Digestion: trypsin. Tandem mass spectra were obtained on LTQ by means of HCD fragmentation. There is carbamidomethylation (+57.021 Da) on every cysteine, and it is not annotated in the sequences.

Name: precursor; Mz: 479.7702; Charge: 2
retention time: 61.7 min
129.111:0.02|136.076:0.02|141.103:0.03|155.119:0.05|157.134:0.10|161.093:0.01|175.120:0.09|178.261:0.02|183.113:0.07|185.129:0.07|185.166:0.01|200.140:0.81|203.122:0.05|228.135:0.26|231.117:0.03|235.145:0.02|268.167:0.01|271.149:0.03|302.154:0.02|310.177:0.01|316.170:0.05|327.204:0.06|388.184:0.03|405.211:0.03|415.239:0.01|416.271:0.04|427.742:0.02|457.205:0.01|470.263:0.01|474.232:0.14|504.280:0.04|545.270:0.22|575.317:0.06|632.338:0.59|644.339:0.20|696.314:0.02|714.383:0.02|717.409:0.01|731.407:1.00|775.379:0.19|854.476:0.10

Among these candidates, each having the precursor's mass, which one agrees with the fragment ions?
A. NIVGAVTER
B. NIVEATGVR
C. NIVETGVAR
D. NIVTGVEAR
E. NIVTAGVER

NIVGAVTER, choice A. Looking at matched b and y ions, we get 8 for A, 5 for B, 5 for C, 5 for D and 5 for E.

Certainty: firm
Fragment assignments: 175.120 = y1, 200.140 = a2, 228.135 = b2, 310.177 = b3-17, 327.204 = b3, 388.184 = y3-17, 405.211 = y3, 504.280 = y4, 575.317 = y5, 632.338 = y6, 714.383 = y7-17, 731.407 = y7